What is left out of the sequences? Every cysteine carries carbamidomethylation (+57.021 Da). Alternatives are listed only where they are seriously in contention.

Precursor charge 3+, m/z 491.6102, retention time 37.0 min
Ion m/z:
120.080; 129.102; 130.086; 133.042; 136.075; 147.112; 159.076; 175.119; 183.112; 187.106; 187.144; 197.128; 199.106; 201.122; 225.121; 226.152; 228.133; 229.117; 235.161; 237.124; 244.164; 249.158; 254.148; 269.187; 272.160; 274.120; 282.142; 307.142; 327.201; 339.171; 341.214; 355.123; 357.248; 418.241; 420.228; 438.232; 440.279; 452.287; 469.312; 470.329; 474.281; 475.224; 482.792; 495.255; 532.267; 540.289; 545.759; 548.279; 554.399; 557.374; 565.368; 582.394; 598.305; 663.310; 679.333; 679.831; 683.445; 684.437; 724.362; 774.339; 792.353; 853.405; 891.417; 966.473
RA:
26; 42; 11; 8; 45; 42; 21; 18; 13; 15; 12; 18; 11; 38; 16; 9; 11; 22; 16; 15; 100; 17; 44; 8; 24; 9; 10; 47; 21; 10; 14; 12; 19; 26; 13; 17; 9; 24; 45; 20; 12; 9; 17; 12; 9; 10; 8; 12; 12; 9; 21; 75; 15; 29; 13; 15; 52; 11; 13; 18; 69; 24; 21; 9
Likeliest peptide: KLVQIVEDQLCK
P(correct): 99%
Modified residues: only the fixed ones
Molecular formula: C64H113N17O20S
Theoretical neutral mass: 1471.8069 Da
Error: +1.3 ppm
Matched intensity: 38%
Bonds covered: 8 of 11
Source protein: UDP-N-acetylglucosamine--peptide N-acetylglucosaminyltransferase (ogt-1, O18158)
Residues: 592-603
Order not fixed by the main ion series: K1-Q4
Labelled peaks: 129.102 y1-H2O, 130.086 y1-NH3, 133.042 imm. C(cam), 147.112 y1, 226.152 b4-H2O²⁺, 235.161 b4²⁺, 307.142 y2, 341.214 LVQ internal, 420.228 y3, 452.287 b4-NH3, 469.312 b4, 548.279 y4, 554.399 a5, 565.368 b5-NH3, 582.394 b5, 663.310 y5, 774.339 y6-H2O, 792.353 y6, 891.417 y7

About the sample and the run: The biological material was derived from Caenorhabditis elegans. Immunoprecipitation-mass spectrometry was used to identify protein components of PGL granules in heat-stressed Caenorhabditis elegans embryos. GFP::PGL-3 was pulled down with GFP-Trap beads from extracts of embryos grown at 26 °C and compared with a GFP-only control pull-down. Sample conditions: material: embryos; treatment: heat stress (26 °C); extract: GFP-Trap immunoprecipitation. Protein digestion was performed with trypsin. Run on Orbitrap Exploris 480, fragmented with HCD.